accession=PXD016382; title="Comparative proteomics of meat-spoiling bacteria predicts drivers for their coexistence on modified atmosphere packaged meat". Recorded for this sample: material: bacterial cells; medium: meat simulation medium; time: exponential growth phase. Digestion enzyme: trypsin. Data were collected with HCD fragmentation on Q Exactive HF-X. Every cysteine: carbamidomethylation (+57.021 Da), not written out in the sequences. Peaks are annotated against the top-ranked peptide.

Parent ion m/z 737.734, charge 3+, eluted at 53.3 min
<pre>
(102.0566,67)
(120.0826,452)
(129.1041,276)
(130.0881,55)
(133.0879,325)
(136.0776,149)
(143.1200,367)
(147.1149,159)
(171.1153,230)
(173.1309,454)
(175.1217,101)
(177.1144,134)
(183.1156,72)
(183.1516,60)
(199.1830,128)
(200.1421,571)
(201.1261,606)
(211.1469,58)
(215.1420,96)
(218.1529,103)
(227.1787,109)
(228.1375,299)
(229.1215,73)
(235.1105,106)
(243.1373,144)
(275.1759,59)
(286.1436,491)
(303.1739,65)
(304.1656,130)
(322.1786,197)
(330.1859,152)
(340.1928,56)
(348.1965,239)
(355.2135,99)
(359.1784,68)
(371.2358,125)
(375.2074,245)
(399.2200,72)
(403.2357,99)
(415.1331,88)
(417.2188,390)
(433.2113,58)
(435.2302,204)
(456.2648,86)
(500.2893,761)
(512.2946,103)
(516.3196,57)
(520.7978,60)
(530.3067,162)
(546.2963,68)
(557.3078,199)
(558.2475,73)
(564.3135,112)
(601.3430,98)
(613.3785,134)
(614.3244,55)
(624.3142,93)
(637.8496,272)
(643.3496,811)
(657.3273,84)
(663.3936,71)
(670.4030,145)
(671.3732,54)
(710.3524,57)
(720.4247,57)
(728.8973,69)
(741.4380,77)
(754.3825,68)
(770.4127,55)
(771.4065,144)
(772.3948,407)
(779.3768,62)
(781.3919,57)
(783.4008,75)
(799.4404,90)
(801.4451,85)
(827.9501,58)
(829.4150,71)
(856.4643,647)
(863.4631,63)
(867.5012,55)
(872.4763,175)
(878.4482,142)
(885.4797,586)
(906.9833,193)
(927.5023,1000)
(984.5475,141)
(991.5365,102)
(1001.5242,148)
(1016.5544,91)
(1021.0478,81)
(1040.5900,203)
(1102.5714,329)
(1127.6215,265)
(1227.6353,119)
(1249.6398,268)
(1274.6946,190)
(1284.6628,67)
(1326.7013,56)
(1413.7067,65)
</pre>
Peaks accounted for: y5 (643.35); y7 (885.48); b3 (286.14); y6 (772.39); a2 (143.12); b2 (171.12); y5 2+ (322.18); y16 2+ (906.98); y13 2+ (771.41); b10 (984.55); y2 (304.17); int IKE (371.24); b12 (1227.64); y1 (175.12); y18 2+ (1021.05); y4 (546.30); y6-H2O (754.38); y11 (1284.66); immonium E (102.06); y12 (1413.71); y15 2+ (863.46); y3 (433.21); y14 2+ (827.95); int IEP (340.19); b13 (1326.70); b12 2+ (614.32)
Peptide matches:
1) GLDISAIKEGNEVIEPLEER (prob. 99%)
PTMs: none
Formula: C95H159N25O35
Theoretical neutral mass: 2210.1430 Da
Share of listed intensity explained: 27%
Bond coverage: 17 of 19
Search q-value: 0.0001
Source protein: DNA-directed RNA polymerase subunit beta' (rpoC, A0A2R7ZTM7)
Location: 823-842
Species: Carnobacterium divergens
Neutral mass: 2210.180 Da
Residues the ladder does not order: G1-L2, N11-E12
Likely also present: SIFSIAGEITTHAK, charge 2, m/z 737.91; its peaks: y1 (147.11); b2 (201.13); y2 (218.15); b3 (348.20); y3 (355.21); b4 (435.23); y4 (456.26); y5 (557.31); y7 (799.44); y8 (856.46); y9 (927.50); y10 (1040.59); y11 (1127.62); y12 (1274.69)